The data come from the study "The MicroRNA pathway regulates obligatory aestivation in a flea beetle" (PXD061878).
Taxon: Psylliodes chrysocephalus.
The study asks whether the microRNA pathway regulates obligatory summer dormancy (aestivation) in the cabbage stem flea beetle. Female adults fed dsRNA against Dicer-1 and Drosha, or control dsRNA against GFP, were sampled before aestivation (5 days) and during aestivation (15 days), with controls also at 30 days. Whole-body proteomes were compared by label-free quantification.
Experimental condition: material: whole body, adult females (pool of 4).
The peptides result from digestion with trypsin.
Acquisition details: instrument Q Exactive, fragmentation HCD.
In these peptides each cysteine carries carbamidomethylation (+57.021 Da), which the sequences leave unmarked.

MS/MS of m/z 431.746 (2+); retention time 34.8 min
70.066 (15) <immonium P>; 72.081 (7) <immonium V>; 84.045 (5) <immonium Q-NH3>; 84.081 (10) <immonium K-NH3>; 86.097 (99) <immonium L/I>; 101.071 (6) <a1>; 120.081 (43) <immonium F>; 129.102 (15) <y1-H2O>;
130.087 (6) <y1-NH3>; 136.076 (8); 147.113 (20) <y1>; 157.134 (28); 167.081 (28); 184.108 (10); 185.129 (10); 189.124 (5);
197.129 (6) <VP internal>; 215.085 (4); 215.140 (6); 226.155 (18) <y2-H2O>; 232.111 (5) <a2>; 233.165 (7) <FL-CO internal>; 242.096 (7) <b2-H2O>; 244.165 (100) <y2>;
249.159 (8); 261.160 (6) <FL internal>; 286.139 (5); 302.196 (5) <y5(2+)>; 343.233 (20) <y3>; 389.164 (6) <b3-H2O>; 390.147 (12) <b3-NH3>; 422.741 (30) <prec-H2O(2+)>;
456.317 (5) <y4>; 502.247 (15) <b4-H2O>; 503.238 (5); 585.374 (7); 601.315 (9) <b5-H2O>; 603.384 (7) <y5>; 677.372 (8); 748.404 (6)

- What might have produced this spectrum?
    QMFLVPK [firm]

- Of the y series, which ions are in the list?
  y1, y2, y3, y4 and y5.

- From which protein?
  DUF19 domain-containing protein (PSYICH_LOCUS6243, A0A9P0GD46), residues 274 to 280.

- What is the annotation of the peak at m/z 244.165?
  Ion: y2. m/z: 244.165. Corresponds to the last 2 residues (PK), charge 1+.